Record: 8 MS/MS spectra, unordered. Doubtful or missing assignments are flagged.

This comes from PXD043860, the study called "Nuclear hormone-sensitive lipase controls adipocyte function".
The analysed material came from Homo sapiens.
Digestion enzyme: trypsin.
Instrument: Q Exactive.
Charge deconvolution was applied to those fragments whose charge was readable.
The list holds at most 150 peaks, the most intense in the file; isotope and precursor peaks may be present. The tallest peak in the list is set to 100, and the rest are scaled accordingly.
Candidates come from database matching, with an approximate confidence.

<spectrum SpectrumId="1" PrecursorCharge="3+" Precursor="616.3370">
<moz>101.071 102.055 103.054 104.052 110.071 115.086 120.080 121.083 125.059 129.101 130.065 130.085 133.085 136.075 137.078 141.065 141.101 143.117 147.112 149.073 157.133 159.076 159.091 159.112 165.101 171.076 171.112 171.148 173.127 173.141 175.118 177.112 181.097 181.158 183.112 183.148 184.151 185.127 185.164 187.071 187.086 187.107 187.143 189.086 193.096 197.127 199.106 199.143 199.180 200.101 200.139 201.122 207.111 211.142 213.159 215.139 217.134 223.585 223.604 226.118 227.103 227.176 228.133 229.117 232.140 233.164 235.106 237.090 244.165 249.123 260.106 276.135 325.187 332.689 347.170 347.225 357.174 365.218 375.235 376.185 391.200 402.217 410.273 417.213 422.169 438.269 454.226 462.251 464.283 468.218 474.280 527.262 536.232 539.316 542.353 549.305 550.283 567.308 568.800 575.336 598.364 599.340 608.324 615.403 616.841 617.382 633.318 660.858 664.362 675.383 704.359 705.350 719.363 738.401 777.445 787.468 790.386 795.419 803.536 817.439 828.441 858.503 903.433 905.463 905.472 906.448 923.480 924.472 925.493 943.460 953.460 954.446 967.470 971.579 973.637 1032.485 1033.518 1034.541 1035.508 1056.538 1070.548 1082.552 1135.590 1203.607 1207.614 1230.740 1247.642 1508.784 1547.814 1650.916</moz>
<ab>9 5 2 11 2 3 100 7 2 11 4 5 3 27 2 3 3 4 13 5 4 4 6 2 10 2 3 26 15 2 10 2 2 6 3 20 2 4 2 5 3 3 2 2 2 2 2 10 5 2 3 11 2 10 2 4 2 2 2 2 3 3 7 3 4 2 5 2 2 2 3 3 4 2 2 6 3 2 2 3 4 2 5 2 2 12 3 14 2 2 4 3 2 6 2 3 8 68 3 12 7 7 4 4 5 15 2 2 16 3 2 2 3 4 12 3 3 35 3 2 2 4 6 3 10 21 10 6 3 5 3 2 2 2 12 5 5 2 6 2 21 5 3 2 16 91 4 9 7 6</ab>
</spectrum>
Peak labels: 147.112 -> y1, 347.225 -> y3, 462.251 -> y4, 575.336 -> y5, 738.401 -> y6, 795.419 -> y7, 923.480 -> y8, 1070.548 -> y9, 211.142 -> b2, 325.187 -> b3, 438.269 -> b4, 567.308 -> b5, 664.362 -> b6, 777.445 -> b7, 129.101 -> y1-H2O, 130.085 -> y1-NH3, 905.472 -> y8-H2O, 906.448 -> y8-NH3, 527.262 -> y9-NH3 2+, 549.305 -> b5-H2O, 550.283 -> b5-NH3, 183.148 -> a2, 410.273 -> a4, 539.316 -> a5, 173.127 -> int. SL-CO, 183.112 -> int. SL-H2O, 199.106 -> int. EP-CO, 200.139 -> int. IN-CO, 201.122 -> int. SL, 227.103 -> int. EP, 228.133 -> int. IN, 229.117 -> int. ID, 276.135 -> int. FQ, 357.174 -> int. NLE, 454.226 -> int. NLEP, 101.071 -> imm Q, 102.055 -> imm E, 120.080 -> imm F, 136.075 -> imm Y, 121.083 -> imm F M+1, 137.078 -> imm Y M+1, 184.151 -> a2 M+1
Candidate peptides: {"PINLEPIFQGYIDSLK": 0.99}
Molecular formula: C87H135N19O25
Calculated monoisotopic mass: 1845.9877 Da
Intensity explained: 51%
Backbone bonds with an ion: 13 of 15
Source protein: Keratin, type II cytoskeletal 2 epidermal (KRT2, P35908)
Residues: 222-237

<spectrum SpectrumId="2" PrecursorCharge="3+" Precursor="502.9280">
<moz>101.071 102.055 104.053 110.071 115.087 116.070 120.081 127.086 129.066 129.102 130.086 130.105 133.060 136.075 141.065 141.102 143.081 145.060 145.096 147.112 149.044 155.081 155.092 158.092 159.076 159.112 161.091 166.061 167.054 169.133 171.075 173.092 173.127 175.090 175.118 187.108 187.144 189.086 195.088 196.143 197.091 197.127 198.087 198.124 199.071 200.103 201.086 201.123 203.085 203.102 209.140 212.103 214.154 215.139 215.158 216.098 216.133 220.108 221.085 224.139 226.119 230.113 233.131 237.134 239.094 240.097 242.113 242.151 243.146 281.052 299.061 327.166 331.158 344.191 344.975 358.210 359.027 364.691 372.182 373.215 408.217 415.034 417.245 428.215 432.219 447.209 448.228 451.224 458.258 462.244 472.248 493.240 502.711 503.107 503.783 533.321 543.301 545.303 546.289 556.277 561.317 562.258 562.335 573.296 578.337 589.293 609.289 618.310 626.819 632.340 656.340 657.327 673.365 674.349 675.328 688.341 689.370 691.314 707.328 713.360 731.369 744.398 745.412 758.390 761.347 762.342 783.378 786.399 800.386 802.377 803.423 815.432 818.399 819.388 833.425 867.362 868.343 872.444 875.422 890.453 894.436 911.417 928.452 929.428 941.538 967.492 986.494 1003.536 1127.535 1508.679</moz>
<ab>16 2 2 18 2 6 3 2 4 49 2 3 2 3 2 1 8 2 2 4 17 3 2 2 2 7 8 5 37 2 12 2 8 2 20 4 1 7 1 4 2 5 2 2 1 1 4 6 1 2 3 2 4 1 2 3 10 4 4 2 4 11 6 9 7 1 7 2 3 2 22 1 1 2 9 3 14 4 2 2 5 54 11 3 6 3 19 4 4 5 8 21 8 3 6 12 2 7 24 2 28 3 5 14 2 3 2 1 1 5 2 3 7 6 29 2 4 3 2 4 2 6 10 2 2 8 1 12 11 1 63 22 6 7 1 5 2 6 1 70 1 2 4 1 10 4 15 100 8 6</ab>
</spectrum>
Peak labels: 133.060 -> y1, 230.113 -> y2, 358.210 -> y3, 472.248 -> y4, 573.296 -> y5, 674.349 -> y6, 731.369 -> y7, 818.399 -> y8, 237.134 -> b2, 448.228 -> b5, 561.317 -> b6, 689.370 -> b7, 833.425 -> b9, 212.103 -> y2-H2O, 556.277 -> y5-NH3, 656.340 -> y6-H2O, 657.327 -> y6-NH3, 713.360 -> y7-H2O, 800.386 -> y8-H2O, 928.452 -> y9-H2O, 929.428 -> y9-NH3, 626.819 -> y13-H2O 2+, 543.301 -> b6-H2O, 758.390 -> b8-H2O, 408.217 -> b9-H2O 2+, 209.140 -> a2, 533.321 -> a6, 101.071 -> imm Q, 110.071 -> imm H
Candidate peptides: {"VHGPGIQSGTTNKPN": 0.90}
Molecular formula: C63H103N21O22
Calculated monoisotopic mass: 1505.7587 Da
Intensity explained: 17%
Backbone bonds with an ion: 11 of 14
Source protein: Filamin-A (FLNA, P21333)
Residues: 1360-1374

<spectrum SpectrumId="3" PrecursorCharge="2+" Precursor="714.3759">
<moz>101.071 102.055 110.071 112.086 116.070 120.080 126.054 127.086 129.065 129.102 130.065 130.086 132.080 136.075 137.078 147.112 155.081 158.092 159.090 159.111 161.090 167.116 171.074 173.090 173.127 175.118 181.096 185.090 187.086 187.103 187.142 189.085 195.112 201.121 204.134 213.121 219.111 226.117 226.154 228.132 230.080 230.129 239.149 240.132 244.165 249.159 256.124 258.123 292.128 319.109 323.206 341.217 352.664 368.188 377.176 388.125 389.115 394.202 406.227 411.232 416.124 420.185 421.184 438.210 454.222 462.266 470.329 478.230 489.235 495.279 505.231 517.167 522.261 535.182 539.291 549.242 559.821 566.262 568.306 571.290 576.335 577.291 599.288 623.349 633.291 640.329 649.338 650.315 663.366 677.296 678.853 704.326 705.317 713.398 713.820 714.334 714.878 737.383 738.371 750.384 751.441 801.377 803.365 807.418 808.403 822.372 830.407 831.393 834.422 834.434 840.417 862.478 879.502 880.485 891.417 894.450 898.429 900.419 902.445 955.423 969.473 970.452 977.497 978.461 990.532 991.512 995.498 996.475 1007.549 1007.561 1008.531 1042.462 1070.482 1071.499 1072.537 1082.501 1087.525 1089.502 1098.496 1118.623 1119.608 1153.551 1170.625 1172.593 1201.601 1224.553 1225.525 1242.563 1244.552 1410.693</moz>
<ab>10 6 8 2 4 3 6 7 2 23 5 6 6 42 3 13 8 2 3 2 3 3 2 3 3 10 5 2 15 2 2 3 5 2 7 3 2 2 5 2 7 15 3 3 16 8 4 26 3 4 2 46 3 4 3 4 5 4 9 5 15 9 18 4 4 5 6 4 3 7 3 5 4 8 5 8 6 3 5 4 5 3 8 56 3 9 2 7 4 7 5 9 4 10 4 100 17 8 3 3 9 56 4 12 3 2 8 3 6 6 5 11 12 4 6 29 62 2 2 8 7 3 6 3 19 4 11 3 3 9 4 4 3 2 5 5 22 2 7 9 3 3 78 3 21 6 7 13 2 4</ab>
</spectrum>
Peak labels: 147.112 -> y1, 244.165 -> y2, 341.217 -> y3, 623.349 -> y6, 751.441 -> y7, 879.502 -> y8, 1007.561 -> y9, 421.184 -> b3, 549.242 -> b4, 677.296 -> b5, 902.445 -> b7, 1087.525 -> b9, 129.102 -> y1-H2O, 130.086 -> y1-NH3, 226.154 -> y2-H2O, 323.206 -> y3-H2O, 862.478 -> y8-NH3, 990.532 -> y9-NH3, 394.202 -> b6-H2O 2+, 1070.482 -> b9-NH3, 411.232 -> int. QKPG, 101.071 -> imm Q, 120.080 -> imm F, 159.090 -> imm W
Candidate peptides: {"SWFQQKPGQPPK": 0.99}
Molecular formula: C67H98N18O17
Calculated monoisotopic mass: 1426.7357 Da
Intensity explained: 23%
Backbone bonds with an ion: 8 of 11

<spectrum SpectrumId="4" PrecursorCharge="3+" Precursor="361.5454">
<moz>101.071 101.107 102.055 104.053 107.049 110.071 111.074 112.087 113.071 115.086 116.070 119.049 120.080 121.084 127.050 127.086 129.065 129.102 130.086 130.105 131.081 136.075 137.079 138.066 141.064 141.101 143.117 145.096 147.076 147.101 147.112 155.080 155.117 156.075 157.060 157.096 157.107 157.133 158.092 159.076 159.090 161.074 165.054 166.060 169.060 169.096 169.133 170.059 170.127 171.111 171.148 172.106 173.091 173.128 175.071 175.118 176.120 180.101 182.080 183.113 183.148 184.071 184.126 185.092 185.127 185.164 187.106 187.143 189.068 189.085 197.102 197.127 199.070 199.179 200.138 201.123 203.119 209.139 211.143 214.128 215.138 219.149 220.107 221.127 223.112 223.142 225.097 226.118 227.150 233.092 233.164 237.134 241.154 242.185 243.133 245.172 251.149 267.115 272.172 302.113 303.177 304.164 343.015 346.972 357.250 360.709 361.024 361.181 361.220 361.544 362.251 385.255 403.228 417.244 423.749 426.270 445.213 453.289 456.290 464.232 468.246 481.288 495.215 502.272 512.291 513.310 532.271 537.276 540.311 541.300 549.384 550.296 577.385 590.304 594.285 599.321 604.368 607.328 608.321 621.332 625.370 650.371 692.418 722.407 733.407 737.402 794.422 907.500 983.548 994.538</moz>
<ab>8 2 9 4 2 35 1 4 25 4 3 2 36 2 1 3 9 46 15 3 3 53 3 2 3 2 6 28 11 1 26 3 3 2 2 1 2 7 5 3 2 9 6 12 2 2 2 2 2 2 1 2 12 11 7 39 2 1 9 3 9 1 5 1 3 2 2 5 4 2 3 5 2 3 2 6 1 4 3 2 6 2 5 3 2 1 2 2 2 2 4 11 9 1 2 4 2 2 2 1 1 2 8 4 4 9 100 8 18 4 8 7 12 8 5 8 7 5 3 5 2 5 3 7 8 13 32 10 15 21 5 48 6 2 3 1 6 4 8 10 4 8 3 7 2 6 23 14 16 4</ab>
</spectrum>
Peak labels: 147.112 -> y1, 245.172 -> y4 2+, 604.368 -> y5, 733.407 -> y6, 423.749 -> y7 2+, 983.548 -> y8, 237.134 -> b2, 594.285 -> b5, 129.102 -> y1-H2O, 130.086 -> y1-NH3, 209.139 -> a2, 361.544 -> precursor 3+, 101.107 -> imm K, 102.055 -> imm E, 110.071 -> imm H, 111.074 -> imm H M+1, 130.105 -> y1-H2O M+1
Candidate peptides: {"VHLEDTLKK": 0.45}

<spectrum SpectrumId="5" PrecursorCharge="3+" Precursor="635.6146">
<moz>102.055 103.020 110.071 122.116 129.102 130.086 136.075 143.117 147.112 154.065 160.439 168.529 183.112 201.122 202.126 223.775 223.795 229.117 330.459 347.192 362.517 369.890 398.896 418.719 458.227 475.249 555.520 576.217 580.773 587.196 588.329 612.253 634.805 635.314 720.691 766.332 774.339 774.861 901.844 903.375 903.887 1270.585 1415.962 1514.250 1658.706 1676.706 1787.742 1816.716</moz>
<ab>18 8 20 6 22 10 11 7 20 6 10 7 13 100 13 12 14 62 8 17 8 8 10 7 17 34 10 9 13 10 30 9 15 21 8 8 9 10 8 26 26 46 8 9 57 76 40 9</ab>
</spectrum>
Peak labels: 147.112 -> y1, 347.192 -> y3, 475.249 -> y4, 588.329 -> y5, 580.773 -> y9 2+, 774.339 -> y12 2+, 1676.706 -> y13, 903.375 -> y14 2+, 229.117 -> b2, 129.102 -> y1-H2O, 130.086 -> y1-NH3, 458.227 -> y4-NH3, 418.719 -> y7-NH3 2+, 1658.706 -> y13-H2O, 1787.742 -> y14-H2O, 201.122 -> a2, 102.055 -> imm E, 110.071 -> imm H, 202.126 -> a2 M+1
Candidate peptides: {"VEEEEERC[+47.9847]QHLQAEK": 0.85}
Molecular formula: C75H121N23O33S
Calculated monoisotopic mass: 1903.8218 Da
Intensity explained: 64%
Backbone bonds with an ion: 8 of 14
Source protein: Myosin-9 (MYH9, P35579)
Residues: 924-938

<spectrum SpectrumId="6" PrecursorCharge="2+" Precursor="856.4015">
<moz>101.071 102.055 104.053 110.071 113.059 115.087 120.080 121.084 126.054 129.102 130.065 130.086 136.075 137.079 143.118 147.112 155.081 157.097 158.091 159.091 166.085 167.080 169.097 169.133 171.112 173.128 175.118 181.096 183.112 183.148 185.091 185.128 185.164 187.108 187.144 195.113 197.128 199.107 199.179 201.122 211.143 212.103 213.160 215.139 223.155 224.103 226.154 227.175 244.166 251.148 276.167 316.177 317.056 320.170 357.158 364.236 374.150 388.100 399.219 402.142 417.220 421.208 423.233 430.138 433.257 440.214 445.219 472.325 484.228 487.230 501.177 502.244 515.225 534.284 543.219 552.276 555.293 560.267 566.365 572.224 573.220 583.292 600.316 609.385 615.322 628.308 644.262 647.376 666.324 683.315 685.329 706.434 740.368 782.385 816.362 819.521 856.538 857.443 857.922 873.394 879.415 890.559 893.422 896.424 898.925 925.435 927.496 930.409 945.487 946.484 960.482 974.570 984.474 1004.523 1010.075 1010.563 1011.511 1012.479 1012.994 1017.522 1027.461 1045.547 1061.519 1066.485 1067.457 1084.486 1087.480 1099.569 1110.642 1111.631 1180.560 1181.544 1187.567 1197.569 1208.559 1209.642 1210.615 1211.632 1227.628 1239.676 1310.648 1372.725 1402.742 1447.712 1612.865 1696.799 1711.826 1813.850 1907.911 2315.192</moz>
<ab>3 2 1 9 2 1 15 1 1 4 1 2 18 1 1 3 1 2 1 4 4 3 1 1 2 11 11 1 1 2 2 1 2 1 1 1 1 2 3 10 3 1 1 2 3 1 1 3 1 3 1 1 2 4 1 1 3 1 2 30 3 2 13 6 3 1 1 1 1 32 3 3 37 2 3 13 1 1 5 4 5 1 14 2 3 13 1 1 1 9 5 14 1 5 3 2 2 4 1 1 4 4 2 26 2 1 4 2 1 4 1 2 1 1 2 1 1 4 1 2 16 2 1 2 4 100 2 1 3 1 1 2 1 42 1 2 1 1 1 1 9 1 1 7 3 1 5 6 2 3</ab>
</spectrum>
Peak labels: 175.118 -> y1, 276.167 -> y2, 423.233 -> y3, 552.276 -> y4, 683.315 -> y5, 782.385 -> y6, 896.424 -> y7, 1027.461 -> y8, 1084.486 -> y9, 1197.569 -> y10, 1310.648 -> y11, 1447.712 -> y12, 402.142 -> b3, 515.225 -> b4, 628.308 -> b5, 685.329 -> b6, 816.362 -> b7, 930.409 -> b8, 158.091 -> y1-NH3, 1066.485 -> y9-H2O, 1067.457 -> y9-NH3, 374.150 -> a3, 487.230 -> a4, 600.316 -> a5, 143.118 -> int. LG-CO, 171.112 -> int. LG, 199.179 -> int. LL-CO, 223.155 -> int. HL-CO, 227.175 -> int. LL, 251.148 -> int. HL, 102.055 -> imm E, 104.053 -> imm M, 110.071 -> imm H, 120.080 -> imm F, 121.084 -> imm F M+1
Candidate peptides: {"LC[+47.9847]HLLGMNVMEFTR": 0.90}
Molecular formula: C72H118N20O22S3
Calculated monoisotopic mass: 1710.7892 Da
Intensity explained: 62%
Backbone bonds with an ion: 12 of 13
Source protein: Myosin-10 (MYH10, P35580)
Residues: 381-394

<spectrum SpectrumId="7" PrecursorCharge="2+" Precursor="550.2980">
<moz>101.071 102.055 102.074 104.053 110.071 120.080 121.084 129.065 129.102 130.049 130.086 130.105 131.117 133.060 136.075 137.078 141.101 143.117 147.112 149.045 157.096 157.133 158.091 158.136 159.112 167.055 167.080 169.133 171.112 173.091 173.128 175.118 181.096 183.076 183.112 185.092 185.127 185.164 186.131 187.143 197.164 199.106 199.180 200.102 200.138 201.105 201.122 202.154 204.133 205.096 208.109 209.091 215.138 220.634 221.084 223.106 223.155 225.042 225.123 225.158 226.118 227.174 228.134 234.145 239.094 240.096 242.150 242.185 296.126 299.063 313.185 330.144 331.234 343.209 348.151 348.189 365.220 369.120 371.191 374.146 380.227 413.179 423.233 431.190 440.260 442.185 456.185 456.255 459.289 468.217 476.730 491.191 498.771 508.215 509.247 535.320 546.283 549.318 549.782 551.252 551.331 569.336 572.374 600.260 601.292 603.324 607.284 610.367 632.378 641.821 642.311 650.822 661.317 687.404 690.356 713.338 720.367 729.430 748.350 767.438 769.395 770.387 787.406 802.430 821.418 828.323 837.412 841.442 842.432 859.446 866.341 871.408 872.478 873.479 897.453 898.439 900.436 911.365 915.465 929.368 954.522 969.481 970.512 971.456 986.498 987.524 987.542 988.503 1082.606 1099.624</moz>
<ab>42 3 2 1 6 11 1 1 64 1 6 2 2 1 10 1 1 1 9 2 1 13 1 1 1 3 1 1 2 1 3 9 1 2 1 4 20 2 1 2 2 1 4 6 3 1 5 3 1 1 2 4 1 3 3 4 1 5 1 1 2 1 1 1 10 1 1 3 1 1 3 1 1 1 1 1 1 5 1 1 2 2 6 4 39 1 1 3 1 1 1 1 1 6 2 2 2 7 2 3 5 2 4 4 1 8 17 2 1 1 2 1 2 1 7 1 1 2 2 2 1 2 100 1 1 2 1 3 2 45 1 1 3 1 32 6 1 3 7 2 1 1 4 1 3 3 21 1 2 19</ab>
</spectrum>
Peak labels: 175.118 -> y1, 343.209 -> y3, 440.260 -> y4, 603.324 -> y5, 690.356 -> y6, 787.406 -> y7, 915.465 -> y8, 986.498 -> y9, 185.127 -> b2, 313.185 -> b3, 158.091 -> y1-NH3, 423.233 -> y4-NH3, 769.395 -> y7-H2O, 770.387 -> y7-NH3, 897.453 -> y8-H2O, 898.439 -> y8-NH3, 969.481 -> y9-NH3, 837.412 -> b8-NH3, 157.133 -> a2, 330.144 -> int. PSY-H2O, 348.151 -> int. PSY, 101.071 -> imm Q, 136.075 -> imm Y, 102.074 -> imm Q M+1, 137.078 -> imm Y M+1, 158.136 -> a2 M+1, 186.131 -> b2 M+1
Candidate peptides: {"IAQPSYPPAR": 0.99}
Molecular formula: C50H78N14O14
Calculated monoisotopic mass: 1098.5822 Da
Intensity explained: 43%
Backbone bonds with an ion: 8 of 9
Source protein: Synaptopodin-2 (SYNPO2, Q9UMS6)
Residues: 808-817

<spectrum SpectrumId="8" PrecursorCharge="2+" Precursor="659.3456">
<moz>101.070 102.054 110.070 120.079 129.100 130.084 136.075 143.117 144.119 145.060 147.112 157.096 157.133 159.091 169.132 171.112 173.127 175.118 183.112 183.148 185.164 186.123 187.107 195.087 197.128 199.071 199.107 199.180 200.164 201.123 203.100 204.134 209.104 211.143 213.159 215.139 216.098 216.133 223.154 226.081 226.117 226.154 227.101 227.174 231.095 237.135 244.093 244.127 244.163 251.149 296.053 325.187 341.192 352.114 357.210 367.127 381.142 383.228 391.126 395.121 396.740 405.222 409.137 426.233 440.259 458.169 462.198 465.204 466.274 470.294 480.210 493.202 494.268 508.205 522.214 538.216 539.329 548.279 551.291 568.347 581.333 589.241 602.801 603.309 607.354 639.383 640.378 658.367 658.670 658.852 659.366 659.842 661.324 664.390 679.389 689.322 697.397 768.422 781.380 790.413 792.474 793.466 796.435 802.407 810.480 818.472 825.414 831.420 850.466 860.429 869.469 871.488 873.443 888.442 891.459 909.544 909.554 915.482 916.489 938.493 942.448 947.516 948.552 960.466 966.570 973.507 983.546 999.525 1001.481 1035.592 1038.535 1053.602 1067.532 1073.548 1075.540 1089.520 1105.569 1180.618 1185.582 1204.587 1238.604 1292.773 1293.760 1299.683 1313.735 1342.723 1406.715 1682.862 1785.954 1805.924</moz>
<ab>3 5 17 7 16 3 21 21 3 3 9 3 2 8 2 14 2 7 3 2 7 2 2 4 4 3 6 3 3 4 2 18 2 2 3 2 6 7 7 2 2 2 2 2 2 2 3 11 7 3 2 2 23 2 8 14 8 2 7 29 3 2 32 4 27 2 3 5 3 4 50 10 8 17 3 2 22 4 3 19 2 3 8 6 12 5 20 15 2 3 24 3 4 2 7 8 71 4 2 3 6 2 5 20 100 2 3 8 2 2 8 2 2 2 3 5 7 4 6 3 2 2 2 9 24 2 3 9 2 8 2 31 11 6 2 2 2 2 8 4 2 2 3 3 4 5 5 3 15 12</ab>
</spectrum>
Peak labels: 147.112 -> y1, 204.134 -> y2, 341.192 -> y3, 440.259 -> y4, 539.329 -> y5, 640.378 -> y6, 697.397 -> y7, 810.480 -> y8, 909.554 -> y9, 966.570 -> y10, 1053.602 -> y11, 1204.587 -> y12, 602.801 -> y12 2+, 352.114 -> b3, 409.137 -> b4, 508.205 -> b5, 129.100 -> y1-H2O, 130.084 -> y1-NH3, 186.123 -> y2-H2O, 187.107 -> y2-NH3, 679.389 -> y7-H2O, 792.474 -> y8-H2O, 396.740 -> y8-H2O 2+, 948.552 -> y10-H2O, 1035.592 -> y11-H2O, 391.126 -> b4-H2O, 381.142 -> a4, 480.210 -> a5, 143.117 -> int. LG-CO, 145.060 -> int. SG, 157.096 -> int. GV, 171.112 -> int. LG, 173.127 -> int. TV-CO, 183.112 -> int. TV-H2O, 185.164 -> int. VL-CO, 195.087 -> int. HG, 201.123 -> int. TV, 213.159 -> int. VL, 226.117 -> int. SGV-H2O, 237.135 -> int. VH, 244.127 -> int. SGV, 296.053 -> int. C[+47.9847]SG, 357.210 -> int. SGVL, 395.121 -> int. C[+47.9847]SGV, 110.070 -> imm H, 144.119 -> int. LG-CO M+1
Candidate peptides: {"LC[+47.9847]SGVLGTVVHGK": 0.90}
Molecular formula: C55H96N16O19S
Calculated monoisotopic mass: 1316.6758 Da
Intensity explained: 57%
Backbone bonds with an ion: 12 of 12
Source protein: Mitochondrial carrier homolog 2 (MTCH2, Q9Y6C9)
Residues: 78-90